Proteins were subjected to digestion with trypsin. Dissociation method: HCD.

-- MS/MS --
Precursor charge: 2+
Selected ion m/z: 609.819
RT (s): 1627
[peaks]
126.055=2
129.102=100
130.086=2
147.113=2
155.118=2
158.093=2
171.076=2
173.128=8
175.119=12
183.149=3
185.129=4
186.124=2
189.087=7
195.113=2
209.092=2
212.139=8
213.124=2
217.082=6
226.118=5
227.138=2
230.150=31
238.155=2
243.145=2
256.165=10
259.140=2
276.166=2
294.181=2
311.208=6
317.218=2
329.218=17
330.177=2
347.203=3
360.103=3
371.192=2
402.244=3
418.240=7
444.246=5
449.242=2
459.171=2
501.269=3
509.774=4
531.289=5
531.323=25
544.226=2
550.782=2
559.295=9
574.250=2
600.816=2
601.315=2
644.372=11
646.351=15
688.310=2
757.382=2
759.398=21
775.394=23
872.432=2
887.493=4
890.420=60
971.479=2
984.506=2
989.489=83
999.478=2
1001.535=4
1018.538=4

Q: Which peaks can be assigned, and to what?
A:
175.119  y1 +R
276.166  y2 +T
347.203  y3 +A
418.240  y4 +A
531.323  y5 +L
646.351  y6 +D
775.394  y7 +E
890.420  y8 +D
989.489  y9 +V
559.295  y10(2+) +K
230.150  b2 +TK
329.218  b3 +V
444.246  b4 +D
688.310  b6 +ED
872.432  b8 +LA
158.093  y1-17
259.140  y2-17
330.177  y3-17
757.382  y7-18
971.479  y9-18
550.782  y10-17(2+)
212.139  b2-18
213.124  b2-17
311.208  b3-18
600.816  prec-18(2+)
185.129  internal-LA
256.165  internal-LAA
360.103  internal-DED
371.192  internal-DLAA
459.171  internal-VDED
601.315  prec-18(2+) isotope

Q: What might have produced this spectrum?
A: TKVDEDLAATR
Probability correct: 0.99

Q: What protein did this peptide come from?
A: Interferon-inducible GTPase 5 (IRGC, Q6NXR0), residues 168 to 178.

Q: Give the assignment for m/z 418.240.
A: The peak at m/z 418.240 is the ion y4, which here means the last 4 residues (AATR), charge 1+.